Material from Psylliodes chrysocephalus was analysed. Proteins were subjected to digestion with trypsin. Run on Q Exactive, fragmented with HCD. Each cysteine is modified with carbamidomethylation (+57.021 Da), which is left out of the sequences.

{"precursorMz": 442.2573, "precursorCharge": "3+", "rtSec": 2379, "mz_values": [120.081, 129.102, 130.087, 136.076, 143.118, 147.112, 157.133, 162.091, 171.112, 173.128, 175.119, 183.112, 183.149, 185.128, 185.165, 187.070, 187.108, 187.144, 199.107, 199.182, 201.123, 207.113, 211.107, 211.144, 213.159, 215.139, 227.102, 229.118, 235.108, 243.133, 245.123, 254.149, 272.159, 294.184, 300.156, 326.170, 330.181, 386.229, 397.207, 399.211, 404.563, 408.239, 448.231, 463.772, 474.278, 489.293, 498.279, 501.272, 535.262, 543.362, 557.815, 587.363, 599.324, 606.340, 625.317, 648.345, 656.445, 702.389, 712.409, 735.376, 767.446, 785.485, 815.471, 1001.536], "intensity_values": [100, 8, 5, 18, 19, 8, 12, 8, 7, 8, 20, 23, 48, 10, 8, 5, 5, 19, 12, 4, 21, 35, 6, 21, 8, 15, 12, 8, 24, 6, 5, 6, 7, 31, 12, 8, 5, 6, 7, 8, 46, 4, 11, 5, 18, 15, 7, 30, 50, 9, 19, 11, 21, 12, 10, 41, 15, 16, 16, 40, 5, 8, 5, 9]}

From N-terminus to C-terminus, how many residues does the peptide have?
The peptide has 12 residues.

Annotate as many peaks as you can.
175.12 y1 +R | 474.28 y4 +GNK | 587.36 y5 +L | 294.18 y5²⁺ | 702.39 y6 +D | 815.47 y7 +L | 408.24 y7²⁺ | 1001.54 y9 +DA | 501.27 y9²⁺ | 557.82 y10²⁺ +I | 606.34 y11²⁺ +P | 404.56 y11³⁺ | 211.14 b2 +LP | 183.15 a2 | 300.16 internal-IDA | 326.17 internal-PID | 397.21 internal-PIDA | 625.32 internal-PIDALD

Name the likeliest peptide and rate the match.
* LPIDALDLGNKR (99%)
Probably co-isolated: FSISWSR (2+, m/z 441.73): 235.11 b2 | 448.23 y3 | 535.26 y4 | 648.35 y5 | 735.38 y6